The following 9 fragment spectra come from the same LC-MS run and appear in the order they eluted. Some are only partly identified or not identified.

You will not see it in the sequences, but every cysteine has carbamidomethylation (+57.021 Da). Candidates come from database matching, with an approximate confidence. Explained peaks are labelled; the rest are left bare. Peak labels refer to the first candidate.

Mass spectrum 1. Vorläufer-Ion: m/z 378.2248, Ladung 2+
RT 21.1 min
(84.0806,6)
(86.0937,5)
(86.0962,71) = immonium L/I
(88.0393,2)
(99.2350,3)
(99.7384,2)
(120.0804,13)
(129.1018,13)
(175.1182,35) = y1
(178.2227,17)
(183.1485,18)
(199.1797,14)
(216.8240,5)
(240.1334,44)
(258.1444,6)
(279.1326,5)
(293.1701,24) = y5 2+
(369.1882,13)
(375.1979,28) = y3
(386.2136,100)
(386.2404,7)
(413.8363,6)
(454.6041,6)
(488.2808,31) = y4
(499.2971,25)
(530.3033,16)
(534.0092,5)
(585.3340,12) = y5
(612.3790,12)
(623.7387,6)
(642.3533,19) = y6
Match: LGPLAER [probable, 95%]
Chemical formula: C33H58N10O10; Theoretical neutral mass: 754.4337 Da; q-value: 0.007; Observed mass: 754.435 Da

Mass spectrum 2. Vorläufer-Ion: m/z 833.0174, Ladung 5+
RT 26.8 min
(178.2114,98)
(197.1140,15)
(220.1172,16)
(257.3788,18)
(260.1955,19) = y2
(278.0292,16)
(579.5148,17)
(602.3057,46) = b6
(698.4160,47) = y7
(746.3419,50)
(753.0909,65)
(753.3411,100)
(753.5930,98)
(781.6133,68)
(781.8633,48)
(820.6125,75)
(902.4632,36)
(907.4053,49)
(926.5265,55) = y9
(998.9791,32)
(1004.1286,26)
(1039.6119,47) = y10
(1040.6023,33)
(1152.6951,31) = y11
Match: RVAGSMVASGDM[+15.9949]AHATHPNYPERHEPGHLIEVNAGPVLK [possible, 55%]
Observed mass: 4160.051 Da

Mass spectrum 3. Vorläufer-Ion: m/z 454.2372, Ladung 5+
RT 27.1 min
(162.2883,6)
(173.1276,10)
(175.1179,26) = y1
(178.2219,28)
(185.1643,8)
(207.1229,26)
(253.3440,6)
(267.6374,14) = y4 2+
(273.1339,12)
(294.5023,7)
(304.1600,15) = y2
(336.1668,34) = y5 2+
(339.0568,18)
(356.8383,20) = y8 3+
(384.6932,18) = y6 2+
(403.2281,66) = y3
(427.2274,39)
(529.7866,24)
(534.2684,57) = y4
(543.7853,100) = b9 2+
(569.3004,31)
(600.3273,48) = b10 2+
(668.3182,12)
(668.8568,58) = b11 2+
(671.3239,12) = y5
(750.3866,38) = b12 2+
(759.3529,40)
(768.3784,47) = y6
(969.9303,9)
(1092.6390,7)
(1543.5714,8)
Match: IRSERPAFELHYPHMVER [confident, 99%]
Chemical formula: C101H155N31O27S; Theoretical neutral mass: 2266.1429 Da; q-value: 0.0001; Protein: Cytochrome c oxidase subunit 1 (ctaD, I7G2W4); Protein positions: 45-62; Observed mass: 2266.150 Da

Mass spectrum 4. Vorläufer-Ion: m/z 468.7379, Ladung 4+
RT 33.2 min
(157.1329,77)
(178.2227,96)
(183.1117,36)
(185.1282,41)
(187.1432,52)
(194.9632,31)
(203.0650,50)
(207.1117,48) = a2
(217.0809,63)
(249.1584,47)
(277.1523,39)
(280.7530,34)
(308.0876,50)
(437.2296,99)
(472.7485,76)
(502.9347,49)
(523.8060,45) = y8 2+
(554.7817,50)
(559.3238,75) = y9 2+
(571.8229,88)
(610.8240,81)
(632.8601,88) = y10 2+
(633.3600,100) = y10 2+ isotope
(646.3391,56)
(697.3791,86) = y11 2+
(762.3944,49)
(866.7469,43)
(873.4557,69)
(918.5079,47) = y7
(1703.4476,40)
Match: FSDEEFAKTSWQLRK [probable, 90%]
Chemical formula: C85H126N22O26; Theoretical neutral mass: 1870.9214 Da; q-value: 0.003; Protein: Cholesterol oxidase (MSMEG_1604, A0QSU5); Protein positions: 39-53; Observed mass: 1870.922 Da

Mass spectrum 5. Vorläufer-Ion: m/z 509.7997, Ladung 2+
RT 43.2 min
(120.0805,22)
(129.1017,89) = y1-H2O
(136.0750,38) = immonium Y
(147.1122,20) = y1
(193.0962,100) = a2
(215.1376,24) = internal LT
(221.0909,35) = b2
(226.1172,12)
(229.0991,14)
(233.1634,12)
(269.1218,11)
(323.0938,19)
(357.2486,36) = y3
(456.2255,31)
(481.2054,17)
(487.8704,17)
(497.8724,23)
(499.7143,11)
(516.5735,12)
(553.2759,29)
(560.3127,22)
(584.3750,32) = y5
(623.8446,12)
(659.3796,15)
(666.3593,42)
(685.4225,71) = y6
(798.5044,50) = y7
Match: GYLTLNPLK [probable, 95%]
Chemical formula: C48H79N11O13; Theoretical neutral mass: 1017.5859 Da; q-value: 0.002; Protein: Putative zinc metalloprotease Rip2 (rip2, A0QQH5); Protein positions: 80-88; Observed mass: 1017.585 Da

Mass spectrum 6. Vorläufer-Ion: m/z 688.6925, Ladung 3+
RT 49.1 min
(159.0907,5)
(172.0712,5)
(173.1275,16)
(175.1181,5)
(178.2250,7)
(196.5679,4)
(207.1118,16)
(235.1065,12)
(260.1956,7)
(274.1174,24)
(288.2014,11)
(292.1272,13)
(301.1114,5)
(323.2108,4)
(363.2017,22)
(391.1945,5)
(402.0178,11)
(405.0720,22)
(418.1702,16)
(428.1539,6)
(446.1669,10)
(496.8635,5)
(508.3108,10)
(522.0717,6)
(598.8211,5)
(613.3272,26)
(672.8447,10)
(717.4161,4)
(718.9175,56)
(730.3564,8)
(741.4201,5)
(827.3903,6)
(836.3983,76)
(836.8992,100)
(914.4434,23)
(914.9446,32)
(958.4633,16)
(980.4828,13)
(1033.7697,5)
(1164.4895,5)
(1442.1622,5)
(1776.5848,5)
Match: none found
Observed mass: 2063.056 Da

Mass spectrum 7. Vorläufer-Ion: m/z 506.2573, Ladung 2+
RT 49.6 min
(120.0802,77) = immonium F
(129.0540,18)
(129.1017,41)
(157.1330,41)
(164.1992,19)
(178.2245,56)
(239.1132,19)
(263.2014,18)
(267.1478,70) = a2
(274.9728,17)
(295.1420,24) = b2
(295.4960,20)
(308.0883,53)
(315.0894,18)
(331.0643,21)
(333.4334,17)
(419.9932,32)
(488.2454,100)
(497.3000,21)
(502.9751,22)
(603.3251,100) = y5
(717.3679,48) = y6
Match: FFNPLSMR [possible, 50%]
Observed mass: 1010.500 Da

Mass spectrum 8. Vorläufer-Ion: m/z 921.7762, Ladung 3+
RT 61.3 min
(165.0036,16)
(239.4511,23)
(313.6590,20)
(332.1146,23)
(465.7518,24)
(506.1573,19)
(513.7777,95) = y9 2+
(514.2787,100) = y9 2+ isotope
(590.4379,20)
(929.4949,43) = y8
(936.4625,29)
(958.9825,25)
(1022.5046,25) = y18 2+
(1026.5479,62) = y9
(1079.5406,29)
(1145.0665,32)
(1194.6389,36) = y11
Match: AAMSDMLESAQRDYPAPPGAFWVPR [possible, 60%]
Observed mass: 2762.307 Da

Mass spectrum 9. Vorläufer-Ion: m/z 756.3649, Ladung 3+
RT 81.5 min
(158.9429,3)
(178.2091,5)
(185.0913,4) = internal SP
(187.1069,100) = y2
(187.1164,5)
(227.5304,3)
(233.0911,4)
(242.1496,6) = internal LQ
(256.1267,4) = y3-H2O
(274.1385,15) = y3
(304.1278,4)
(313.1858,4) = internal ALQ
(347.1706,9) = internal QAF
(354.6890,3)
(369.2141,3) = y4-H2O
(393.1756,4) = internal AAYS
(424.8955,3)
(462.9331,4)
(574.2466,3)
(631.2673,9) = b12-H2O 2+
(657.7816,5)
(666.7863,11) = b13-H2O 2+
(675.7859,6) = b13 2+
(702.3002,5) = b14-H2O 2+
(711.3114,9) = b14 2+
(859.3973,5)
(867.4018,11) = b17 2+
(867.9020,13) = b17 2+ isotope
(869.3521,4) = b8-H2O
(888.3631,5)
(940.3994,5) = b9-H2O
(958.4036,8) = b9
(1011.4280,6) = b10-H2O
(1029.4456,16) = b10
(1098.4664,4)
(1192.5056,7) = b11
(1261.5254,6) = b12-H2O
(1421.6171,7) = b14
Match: EFMGAHDVAAYSAALQAFLSPA [probable, 90%]
Chemical formula: C103H151N25O31S; Theoretical neutral mass: 2266.0729 Da; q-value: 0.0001; Protein: Probable M18 family aminopeptidase 2 (apeB, I7FLC6); Protein positions: 400-421; Observed mass: 2266.073 Da

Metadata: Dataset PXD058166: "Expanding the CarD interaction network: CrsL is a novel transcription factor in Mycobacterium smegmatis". The sample material stems from Mycolicibacterium smegmatis. Sample conditions: material: cells; genotype: ApeB-FLAG; treatment: anhydrotetracycline induction; dose: 10 ng/mL anhydrotetracycline; time: stationary phase (24 h); medium: Middlebrook 7H9 with 0.2% glycerol and 0.05% Tween 80; extract: anti-FLAG immunoprecipitation eluate. Proteins were subjected to digestion with trypsin. Precursors were fragmented using HCD; instrument: Orbitrap Fusion Lumos.